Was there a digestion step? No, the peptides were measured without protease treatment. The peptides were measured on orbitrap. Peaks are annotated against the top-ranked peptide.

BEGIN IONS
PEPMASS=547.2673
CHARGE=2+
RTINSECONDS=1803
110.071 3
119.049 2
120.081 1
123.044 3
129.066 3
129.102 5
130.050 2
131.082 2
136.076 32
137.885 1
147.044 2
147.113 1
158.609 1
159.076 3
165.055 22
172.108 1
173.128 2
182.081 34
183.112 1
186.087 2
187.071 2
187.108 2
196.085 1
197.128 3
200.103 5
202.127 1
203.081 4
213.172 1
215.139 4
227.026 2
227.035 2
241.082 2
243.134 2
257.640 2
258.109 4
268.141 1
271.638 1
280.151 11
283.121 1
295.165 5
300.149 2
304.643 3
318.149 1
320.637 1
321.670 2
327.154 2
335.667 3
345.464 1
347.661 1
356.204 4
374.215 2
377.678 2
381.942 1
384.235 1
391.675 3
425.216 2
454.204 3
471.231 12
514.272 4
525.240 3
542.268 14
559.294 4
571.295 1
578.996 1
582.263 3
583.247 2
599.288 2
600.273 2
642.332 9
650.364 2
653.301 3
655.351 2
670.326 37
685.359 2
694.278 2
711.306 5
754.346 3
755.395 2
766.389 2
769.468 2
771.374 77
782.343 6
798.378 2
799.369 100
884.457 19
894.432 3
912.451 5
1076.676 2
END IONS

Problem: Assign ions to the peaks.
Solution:
m/z 182.081: y1+ +Y
m/z 295.165: y2+ +L
m/z 894.432: y7+
m/z 200.103: b2+ +AQ
m/z 356.204: b3+ +R
m/z 471.231: b4+ +D
m/z 542.268: b5+ +A
m/z 271.638: b5++
m/z 670.326: b6+ +Q
m/z 335.667: b6++
m/z 799.369: b7+ +E
m/z 912.451: b8+ +L
m/z 454.204: b4-NH3+
m/z 525.240: b5-NH3+
m/z 653.301: b6-NH3+
m/z 327.154: b6-NH3++
m/z 782.343: b7-NH3+
m/z 391.675: b7-NH3++
m/z 172.108: a2+
m/z 514.272: a5+
m/z 642.332: a6+
m/z 771.374: a7+
m/z 884.457: a8+
m/z 159.076: DA-CO internal
m/z 187.071: DA internal
m/z 215.139: EL-CO internal
m/z 243.134: EL internal
m/z 258.109: QE internal
m/z 136.076: imm. Y

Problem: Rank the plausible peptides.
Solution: AQRDAQELY
How sure: secure, 99%

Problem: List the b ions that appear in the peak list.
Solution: b2, b3, b4, b5, b6, b7 and b8.

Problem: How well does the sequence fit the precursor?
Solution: m/z calculated: 547.2673. Resulting error: +0.1 ppm.